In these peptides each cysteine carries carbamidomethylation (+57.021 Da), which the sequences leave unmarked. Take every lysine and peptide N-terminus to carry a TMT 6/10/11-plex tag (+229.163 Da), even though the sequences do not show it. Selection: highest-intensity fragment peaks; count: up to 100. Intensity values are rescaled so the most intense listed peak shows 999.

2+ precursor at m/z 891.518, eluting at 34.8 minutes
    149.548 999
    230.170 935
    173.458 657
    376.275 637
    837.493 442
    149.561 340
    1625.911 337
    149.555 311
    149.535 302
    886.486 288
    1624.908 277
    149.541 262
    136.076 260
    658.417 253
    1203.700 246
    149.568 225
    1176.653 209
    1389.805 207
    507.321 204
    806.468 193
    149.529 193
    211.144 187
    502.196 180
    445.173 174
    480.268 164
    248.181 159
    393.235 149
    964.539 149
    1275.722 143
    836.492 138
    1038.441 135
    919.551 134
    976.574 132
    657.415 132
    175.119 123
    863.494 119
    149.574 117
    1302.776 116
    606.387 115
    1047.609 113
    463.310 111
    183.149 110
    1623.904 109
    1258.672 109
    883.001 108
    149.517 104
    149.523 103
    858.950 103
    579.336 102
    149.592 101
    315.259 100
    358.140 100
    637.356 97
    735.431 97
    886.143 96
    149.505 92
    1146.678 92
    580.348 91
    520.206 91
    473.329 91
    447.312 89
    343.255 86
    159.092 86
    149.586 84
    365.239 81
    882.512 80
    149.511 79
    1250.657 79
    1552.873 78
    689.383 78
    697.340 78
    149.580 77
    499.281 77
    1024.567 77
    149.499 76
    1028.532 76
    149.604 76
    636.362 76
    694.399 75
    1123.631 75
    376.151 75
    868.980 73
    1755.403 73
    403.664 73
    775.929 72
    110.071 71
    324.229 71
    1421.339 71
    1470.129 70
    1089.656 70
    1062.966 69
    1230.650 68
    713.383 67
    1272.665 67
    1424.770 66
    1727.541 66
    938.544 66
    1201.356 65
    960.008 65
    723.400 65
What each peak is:
y1 +K	376.275
y2 +M	507.321
y3 +V	606.387
y4 +E	735.431
y5 +Q	863.494
y6 +L	976.574
y7 +L	1089.656
y8 +G	1146.678
y9 +G	1203.700
y10 +V	1302.776
y11 +S	1389.805
b1 +Y	393.235
b2 +S	480.268
b3 +V	579.336
b4 +G	636.362
b6 +GL	806.468
b7 +L	919.551
b8 +Q	1047.609
b9 +E	1176.653
b10 +V	1275.722
a1	365.239
p-H2O 2+	882.512
p-NH3 2+	883.001
imm(Y)	136.076
tag ion	230.170
Match: YSVGGLLQEVMK [secure, 99%]
Modifications: only the fixed ones
Matched intensity: 31%
Neutral mass: 1781.021 Da
Cleavage: one end was not made by the enzyme
Order taken from the database: none

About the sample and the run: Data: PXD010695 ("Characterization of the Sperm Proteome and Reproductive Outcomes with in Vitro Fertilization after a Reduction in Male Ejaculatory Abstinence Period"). This one is from Homo sapiens. Experimental condition: material: sperm from semen; clinical group: normal. The enzyme used for digestion was trypsin. Spectra were acquired by HCD fragmentation; the instrument was Orbitrap Fusion.